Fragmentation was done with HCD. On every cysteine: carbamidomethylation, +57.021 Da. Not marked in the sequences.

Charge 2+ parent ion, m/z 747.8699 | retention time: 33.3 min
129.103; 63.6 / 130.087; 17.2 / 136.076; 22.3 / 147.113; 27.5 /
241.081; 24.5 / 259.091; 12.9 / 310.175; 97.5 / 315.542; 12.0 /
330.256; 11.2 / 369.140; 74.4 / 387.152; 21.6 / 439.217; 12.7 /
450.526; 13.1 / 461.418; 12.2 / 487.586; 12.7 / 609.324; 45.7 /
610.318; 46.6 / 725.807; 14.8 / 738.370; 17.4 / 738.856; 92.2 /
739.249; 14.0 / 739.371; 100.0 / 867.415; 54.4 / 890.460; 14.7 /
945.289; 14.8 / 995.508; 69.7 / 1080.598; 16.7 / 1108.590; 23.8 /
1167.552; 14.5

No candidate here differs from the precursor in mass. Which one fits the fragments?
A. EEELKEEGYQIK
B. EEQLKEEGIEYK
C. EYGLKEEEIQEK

Option: B; peptide: EEQLKEEGIEYK. Matched b and y ions stand at 2 for A, 10 for B and 1 for C.

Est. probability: 0.99
Assignments: y(1) (147.113), y(2) (310.175), y(3) (439.217), y(5) (609.324), y(6) (738.370), y(7) (867.415), y(8) (995.508), y(9) (1108.590), b(2) (259.091), b(3) (387.152), y(1)-H2O (129.103), y(1)-NH3 (130.087), b(2)-H2O (241.081), b(3)-H2O (369.140), b(5)-H2O (610.318), b(10)-H2O (1167.552), prec-H2O 2+ (738.856), prec-NH3 2+ (739.371), immonium Y (136.076)